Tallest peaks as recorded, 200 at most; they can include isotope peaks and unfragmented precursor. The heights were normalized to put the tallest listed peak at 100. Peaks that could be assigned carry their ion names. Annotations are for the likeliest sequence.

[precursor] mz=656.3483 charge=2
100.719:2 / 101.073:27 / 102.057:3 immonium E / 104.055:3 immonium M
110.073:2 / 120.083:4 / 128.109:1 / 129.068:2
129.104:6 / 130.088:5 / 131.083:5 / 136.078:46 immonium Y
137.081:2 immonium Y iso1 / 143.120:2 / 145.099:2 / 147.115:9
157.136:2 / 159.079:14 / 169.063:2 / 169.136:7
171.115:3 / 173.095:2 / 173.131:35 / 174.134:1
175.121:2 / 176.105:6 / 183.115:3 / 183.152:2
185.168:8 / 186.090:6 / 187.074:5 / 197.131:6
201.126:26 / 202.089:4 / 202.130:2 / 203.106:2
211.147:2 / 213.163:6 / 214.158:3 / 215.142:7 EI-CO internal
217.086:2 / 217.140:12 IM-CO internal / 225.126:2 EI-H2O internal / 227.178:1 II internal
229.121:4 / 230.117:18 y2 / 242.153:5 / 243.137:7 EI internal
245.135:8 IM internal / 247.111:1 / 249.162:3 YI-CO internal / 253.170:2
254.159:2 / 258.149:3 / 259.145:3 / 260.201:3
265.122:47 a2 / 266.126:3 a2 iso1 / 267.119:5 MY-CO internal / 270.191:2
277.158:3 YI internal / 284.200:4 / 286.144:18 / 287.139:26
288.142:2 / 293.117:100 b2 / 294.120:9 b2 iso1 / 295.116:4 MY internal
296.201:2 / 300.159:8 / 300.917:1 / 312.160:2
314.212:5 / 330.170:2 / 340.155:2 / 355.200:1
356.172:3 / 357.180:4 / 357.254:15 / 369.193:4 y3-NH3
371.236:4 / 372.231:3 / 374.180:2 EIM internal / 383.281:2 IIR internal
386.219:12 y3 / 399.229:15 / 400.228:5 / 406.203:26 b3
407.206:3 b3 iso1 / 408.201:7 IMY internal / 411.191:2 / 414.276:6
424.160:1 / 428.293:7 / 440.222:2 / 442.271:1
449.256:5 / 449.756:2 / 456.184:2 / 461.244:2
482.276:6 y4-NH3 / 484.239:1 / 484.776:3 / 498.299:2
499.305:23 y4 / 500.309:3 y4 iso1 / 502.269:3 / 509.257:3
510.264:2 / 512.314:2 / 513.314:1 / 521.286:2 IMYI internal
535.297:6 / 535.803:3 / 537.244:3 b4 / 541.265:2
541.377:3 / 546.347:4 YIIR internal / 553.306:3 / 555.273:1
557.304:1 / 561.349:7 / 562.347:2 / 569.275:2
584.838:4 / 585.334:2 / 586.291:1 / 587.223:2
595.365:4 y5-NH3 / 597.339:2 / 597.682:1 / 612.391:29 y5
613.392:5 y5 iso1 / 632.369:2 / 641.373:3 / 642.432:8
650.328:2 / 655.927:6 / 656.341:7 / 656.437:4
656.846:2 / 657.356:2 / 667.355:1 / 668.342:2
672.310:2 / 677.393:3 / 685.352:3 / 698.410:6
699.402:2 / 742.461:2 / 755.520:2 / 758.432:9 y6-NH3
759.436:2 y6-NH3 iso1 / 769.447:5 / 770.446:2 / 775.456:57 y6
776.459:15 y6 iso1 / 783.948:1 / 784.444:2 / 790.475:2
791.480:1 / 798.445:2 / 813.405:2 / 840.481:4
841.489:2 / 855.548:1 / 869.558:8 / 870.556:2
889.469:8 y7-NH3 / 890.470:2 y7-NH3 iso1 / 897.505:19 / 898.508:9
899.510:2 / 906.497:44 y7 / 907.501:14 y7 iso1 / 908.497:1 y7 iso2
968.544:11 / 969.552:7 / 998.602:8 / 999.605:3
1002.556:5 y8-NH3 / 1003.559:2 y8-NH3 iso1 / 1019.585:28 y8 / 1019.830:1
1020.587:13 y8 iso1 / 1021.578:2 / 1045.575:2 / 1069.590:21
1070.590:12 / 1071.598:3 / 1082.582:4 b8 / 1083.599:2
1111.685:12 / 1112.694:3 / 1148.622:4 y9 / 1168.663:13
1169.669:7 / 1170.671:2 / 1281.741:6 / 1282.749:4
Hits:
#1 YEIMYIIRPN: 0.99
Molecular formula: C61H94N14O16S; Monoisotopic mass: 1310.6693 Da; Explained intensity: 47%; From protein: Small ribosomal subunit protein bS6 (rpsF, A0A2R8A4M3); Position in protein: 7-16; Peptide ends: one end was not made by the enzyme; Residues whose order the peaks leave open: P9-N10

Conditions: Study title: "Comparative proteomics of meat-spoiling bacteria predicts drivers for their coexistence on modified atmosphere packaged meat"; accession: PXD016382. Sample details: material: bacterial cells; medium: meat simulation medium; time: exponential growth phase. The digesting enzyme was trypsin. MS instrument: Q Exactive HF-X | fragmentation: HCD.